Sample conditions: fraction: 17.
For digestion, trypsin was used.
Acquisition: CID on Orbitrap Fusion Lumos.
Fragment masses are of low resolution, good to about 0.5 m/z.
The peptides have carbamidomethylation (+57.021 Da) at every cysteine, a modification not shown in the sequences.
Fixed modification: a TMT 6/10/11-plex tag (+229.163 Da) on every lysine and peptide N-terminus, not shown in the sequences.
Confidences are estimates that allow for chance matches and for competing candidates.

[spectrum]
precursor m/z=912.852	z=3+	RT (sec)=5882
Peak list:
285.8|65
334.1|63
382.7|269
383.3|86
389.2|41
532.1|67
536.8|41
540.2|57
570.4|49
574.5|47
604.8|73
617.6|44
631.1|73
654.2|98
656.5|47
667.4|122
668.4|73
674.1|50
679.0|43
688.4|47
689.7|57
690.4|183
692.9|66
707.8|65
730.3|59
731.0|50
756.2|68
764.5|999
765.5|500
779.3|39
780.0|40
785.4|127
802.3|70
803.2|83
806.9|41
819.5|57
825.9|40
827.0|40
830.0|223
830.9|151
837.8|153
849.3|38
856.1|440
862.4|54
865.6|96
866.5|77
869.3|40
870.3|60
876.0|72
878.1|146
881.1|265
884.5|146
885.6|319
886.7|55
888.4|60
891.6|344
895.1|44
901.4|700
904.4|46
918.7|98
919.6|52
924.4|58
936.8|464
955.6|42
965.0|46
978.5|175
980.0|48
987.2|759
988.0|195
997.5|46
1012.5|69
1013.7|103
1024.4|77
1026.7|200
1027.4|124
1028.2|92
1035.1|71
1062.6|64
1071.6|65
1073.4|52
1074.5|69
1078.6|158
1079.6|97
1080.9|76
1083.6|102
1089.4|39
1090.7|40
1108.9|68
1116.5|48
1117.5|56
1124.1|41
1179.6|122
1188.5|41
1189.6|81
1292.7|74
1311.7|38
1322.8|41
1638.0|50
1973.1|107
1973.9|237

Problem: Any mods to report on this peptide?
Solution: No reportable modification.

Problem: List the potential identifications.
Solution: INSQLVAQQVAQQYATPPPPK, probability 0.99

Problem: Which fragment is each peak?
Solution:
764.5,y5+
987.2,b16++
901.4,b14++
765.5,y5+ iso1
936.8,b15++ or y7+
891.6,y14++
382.7,y5++
1026.7,b17-H2O++
978.5,b16-H2O++ or b16-NH3++
884.5,b6+
785.4,b5+
667.4,y4+
1973.1,b16+
1083.6,b8+
865.6,y6+
1292.7,b10-H2O+
285.8,y3++
1638.0,b13+
570.4,y3+
955.6,b7+